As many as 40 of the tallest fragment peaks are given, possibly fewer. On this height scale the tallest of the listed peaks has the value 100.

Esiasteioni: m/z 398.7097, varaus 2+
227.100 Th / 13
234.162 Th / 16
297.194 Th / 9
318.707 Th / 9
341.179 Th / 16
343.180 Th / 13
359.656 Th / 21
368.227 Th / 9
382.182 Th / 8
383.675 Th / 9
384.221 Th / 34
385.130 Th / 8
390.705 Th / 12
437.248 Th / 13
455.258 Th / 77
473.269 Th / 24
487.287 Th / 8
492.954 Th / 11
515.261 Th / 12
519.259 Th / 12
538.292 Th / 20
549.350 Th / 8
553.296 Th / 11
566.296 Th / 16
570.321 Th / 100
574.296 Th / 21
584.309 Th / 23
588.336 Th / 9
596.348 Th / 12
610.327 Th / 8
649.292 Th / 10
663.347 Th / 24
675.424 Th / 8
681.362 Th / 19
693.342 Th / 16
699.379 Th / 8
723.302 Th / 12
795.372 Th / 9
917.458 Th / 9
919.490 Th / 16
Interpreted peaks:
mz,ion
473.269,y(5)+
570.321,y(6)+
699.379,y(7)+
227.100,b(2)+
610.327,b(6)+
681.362,b(7)+
341.179,b(7)++
384.221,y(4)-H2O+
455.258,y(5)-H2O+
553.296,y(6)-NH3+
663.347,b(7)-H2O+
Best match: PEPAKSAP
Assignment confidence: confident, 98%
Other contenders: none
Chemical formula: C35H57N9O12
Monoisotopic mass: 795.4127 Da
Precursor mass error: -9.8 ppm
Bond coverage: 5 of 7
Specificity: one end was not made by the enzyme

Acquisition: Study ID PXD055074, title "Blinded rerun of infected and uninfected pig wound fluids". The sample originates from Sus scrofa domesticus. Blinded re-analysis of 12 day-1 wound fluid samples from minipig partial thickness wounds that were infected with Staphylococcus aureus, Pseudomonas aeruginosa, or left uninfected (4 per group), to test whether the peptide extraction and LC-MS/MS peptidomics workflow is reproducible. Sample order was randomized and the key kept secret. Sample conditions: material: wound fluid from dressing; time: 24 hours post infection (day 1); extract: endogenous peptides (30 kDa filtrate). The peptides come from proteins digested with trypsin. The instrument used was timsTOF HT.